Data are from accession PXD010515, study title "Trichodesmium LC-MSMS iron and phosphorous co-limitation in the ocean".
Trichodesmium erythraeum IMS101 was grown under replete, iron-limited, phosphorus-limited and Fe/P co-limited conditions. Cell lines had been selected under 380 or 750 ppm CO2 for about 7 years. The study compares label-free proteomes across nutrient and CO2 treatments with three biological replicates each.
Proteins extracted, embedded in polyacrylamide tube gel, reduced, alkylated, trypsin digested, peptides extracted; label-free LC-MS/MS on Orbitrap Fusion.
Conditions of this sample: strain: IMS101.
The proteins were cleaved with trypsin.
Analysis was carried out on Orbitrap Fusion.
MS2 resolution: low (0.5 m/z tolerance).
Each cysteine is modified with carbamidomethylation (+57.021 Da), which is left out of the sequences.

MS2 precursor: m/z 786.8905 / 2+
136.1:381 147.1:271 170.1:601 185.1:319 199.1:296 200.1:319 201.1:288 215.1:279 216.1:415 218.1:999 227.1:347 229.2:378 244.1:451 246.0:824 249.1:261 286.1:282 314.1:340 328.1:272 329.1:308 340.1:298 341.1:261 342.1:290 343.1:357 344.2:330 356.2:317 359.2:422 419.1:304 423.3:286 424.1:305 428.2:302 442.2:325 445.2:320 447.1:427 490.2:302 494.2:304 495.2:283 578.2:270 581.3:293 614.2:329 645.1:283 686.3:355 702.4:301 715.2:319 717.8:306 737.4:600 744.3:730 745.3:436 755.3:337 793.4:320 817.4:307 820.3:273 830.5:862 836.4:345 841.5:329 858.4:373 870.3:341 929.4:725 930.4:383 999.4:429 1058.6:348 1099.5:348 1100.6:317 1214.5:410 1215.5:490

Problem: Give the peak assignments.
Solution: y1 (147.1); y3 (423.3); y4 (494.2); y6 (744.3); y7 (858.4); y8 (929.4); y10 (1099.5); y11 (1214.5); b2 (246.0); b3 (359.2); b7 (715.2); b3-NH3 (342.1); a2 (218.1); immonium Y (136.1); y6 13C (745.3); y8 13C (930.4)

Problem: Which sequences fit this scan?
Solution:
1. NMIDGLANSYALYK (0.99)

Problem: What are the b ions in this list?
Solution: b2, b3 and b7.

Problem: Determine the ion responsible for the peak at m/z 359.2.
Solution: The ion b3 gives the peak at m/z 359.2; it corresponds to the first 3 residues (NMI), charge 1+.

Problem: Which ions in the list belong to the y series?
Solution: y1, y3, y4, y6, y7, y8, y10 and y11.